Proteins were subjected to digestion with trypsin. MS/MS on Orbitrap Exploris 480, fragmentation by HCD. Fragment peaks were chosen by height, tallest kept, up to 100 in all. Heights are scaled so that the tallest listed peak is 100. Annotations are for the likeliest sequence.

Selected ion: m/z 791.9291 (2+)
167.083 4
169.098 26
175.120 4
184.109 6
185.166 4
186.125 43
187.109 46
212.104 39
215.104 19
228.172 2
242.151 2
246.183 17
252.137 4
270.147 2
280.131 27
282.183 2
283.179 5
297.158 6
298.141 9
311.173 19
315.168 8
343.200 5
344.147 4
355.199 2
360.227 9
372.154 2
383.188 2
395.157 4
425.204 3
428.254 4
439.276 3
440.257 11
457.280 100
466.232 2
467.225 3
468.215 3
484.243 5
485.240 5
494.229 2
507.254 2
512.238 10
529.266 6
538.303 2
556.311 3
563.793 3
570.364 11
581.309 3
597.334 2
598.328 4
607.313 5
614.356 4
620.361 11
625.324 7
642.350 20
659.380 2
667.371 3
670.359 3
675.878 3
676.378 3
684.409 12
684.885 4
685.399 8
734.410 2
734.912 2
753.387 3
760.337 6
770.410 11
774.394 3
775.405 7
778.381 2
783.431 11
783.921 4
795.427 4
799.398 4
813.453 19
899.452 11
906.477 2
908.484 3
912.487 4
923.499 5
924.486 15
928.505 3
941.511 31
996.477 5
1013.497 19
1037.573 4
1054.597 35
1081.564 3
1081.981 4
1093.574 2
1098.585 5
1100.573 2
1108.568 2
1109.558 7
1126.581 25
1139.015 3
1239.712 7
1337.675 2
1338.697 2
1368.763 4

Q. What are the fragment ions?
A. {"246.18": "y2 +VK", "360.23": "y3 +N", "457.28": "y4 +P", "570.36": "y5 +L", "684.41": "y6 +N", "813.45": "y7 +E", "941.51": "y8 +Q", "1054.60": "y9 +L", "1239.71": "y10 +K[Carbamidomethyl]", "620.36": "y10++", "1368.76": "y11 +E", "684.89": "y11++", "734.41": "y12++ +V", "215.10": "b2 +DV", "344.15": "b3 +E", "529.27": "b4 +K[Carbamidomethyl]", "642.35": "b5 +L", "770.41": "b6 +Q", "899.45": "b7 +E", "1013.50": "b8 +N", "507.25": "b8++", "1126.58": "b9 +L", "563.79": "b9++", "1337.68": "b11 +PN", "228.17": "y2-H2O", "343.20": "y3-NH3", "440.26": "y4-NH3", "923.50": "y8-H2O", "924.49": "y8-NH3", "1037.57": "y9-NH3", "675.88": "y11-H2O++", "512.24": "b4-NH3", "625.32": "b5-NH3", "753.39": "b6-NH3", "996.48": "b8-NH3", "1108.57": "b9-H2O", "1109.56": "b9-NH3", "187.11": "a2", "614.36": "a5", "1098.59": "a9", "184.11": "internal-PN-CO", "212.10": "internal-PN", "242.15": "internal-LQ", "297.16": "internal-EK[Carbamidomethyl]-H2O", "311.17": "internal-PNV", "315.17": "internal-EK[Carbamidomethyl]", "372.15": "internal-QEN", "428.25": "internal-EK[Carbamidomethyl]L", "485.24": "internal-LQEN", "556.31": "internal-EK[Carbamidomethyl]LQ", "676.38": "y11-H2O++ 13C", "734.91": "y12++ 13C"}

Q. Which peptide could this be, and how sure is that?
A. {"DVEK[Carbamidomethyl]LQENLPNVK": 0.90}

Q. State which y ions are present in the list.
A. y2, y3, y4, y5, y6, y7, y8, y9, y10, y11 and y12.

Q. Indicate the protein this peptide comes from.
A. Egg-specific protein (693022, Q17219), residues 509 to 521.

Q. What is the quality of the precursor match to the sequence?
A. Computed m/z 791.9254, giving +4.7 ppm error.